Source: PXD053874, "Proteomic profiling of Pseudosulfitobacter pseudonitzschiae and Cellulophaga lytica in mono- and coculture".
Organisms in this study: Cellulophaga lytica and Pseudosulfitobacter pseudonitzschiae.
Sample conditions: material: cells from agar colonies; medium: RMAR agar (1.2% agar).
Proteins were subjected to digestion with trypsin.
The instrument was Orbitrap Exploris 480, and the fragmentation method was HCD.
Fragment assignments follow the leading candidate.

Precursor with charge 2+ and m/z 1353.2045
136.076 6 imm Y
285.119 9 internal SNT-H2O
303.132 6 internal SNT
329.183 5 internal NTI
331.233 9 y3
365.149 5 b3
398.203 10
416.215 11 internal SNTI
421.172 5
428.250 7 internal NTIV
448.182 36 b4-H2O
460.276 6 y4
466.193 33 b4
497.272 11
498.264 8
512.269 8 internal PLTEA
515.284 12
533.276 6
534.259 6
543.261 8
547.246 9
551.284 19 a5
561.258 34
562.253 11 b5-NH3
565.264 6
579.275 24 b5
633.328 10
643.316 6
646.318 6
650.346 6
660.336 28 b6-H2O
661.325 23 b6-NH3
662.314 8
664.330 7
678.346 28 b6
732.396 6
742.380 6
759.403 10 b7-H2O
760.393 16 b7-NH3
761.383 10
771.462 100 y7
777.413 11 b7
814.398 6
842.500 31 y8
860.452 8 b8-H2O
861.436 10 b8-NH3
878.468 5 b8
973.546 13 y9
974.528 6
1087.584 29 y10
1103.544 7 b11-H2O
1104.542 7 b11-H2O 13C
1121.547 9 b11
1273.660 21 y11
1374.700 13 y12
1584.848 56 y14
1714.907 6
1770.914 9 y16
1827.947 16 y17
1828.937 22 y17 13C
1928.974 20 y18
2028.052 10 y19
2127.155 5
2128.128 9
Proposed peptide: YSNTIVVTGGEPLTWNMAPLTEALK [very strong, 99%]
Chemical formula: C122H193N29O38S | Precursor error: +6.0 ppm | Matched intensity: 77% | Bond coverage: 16 of 24 | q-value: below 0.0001 | Taxon: Cellulophaga lytica | Measured neutral mass: 2704.394 Da | Order not fixed by the main ion series: Y1-N3, G10-E11, P12-L13, P19-T21, A23-K25